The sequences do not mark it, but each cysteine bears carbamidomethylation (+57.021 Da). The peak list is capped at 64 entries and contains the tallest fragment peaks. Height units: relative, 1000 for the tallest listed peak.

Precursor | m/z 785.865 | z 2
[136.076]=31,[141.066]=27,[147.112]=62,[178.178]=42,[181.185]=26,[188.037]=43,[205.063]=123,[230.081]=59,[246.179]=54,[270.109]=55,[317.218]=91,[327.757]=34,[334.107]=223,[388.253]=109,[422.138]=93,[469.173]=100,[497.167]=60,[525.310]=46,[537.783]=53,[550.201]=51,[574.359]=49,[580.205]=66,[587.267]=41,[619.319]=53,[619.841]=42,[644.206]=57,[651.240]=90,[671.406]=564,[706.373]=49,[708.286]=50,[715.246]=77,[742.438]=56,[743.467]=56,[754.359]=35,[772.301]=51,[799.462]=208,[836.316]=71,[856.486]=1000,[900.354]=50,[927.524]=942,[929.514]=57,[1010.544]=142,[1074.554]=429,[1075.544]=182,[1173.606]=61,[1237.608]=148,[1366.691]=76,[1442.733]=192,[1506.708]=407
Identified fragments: 147.11: y1, 246.18: y2, 317.22: y3, 388.25: y4, 574.36: y6, 671.41: y7, 742.44: y8, 799.46: y9, 856.49: y10, 927.52: y11, 1074.55: y12, 537.78: y12 2+, 1237.61: y13, 619.32: y13 2+, 1366.69: y14, 205.06: b2, 334.11: b3, 497.17: b4, 644.21: b5, 715.25: b6, 141.07: b2-CH4SO, 270.11: b3-CH4SO, 580.21: b5-CH4SO, 651.24: b6-CH4SO, 836.32: b9-CH4SO, 469.17: a4, 136.08: immonium Y
Top candidate: GM(+15.99)EYM(+15.99)AGGAPSVAAVK 99%
Elemental formula: C66H107N17O23S2
Calculated mass: 1569.7167 Da
Bond coverage: 13 of 15
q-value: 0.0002
Neutral mass: 1569.715 Da
Order not shown by the fragments: G1-M2, S11-V12

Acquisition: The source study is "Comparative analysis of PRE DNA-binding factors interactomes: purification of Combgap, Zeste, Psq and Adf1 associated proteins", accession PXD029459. Species: Drosophila melanogaster. The sample: strain: S2 cells; material: nuclear extract; extract: immunoprecipitation eluate. The proteins were cleaved with trypsin. Acquired on Orbitrap Fusion Lumos.